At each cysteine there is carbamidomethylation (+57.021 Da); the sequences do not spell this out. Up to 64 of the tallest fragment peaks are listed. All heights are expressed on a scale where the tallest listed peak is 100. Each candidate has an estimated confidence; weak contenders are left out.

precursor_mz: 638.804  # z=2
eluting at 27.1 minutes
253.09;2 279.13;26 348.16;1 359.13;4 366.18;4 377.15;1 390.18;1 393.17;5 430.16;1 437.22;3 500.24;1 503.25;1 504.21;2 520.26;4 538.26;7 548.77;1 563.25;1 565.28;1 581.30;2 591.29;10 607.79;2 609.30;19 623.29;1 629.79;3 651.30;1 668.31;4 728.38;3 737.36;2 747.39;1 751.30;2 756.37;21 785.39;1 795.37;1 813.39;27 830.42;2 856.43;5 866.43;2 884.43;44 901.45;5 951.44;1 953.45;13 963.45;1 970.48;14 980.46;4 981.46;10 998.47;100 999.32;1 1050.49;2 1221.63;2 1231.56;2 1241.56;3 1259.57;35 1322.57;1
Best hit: HDIATAFGANPY, confident
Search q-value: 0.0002; Neutral mass: 1275.593 Da; Peptide ends: one end was not made by the enzyme; Stretches of unproven order: H1-D2, P11-Y12
Fragment annotation:
y2 279.13
y3 393.17
y6 668.31
b2 253.09
b3 366.18
b4 437.22
b5 538.26
b6 609.30
b7 756.37
b8 813.39
b9 884.43
b10 998.47
y5-NH3 504.21
b3-H2O 348.16
b5-H2O 520.26
b6-H2O 591.29
b8-H2O 795.37
b10-H2O 980.46
a6 581.30
a7 728.38
a8 785.39
a9 856.43
a10 970.48
precursor-H2O++ 629.79
internal-FGAN 390.18

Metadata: Sampled organism(s): Phytophthora nicotianae. Experimental condition: material: zoospore cell body membrane fraction; time: zoospore stage; medium: V8 liquid medium, then 2% water agar for 7 days, zoospores released in water; extract: membrane-enriched (Mem-PER), SDS-PAGE gel band in-gel tryptic digest. Protein cleavage by trypsin. Run on timsTOF Pro.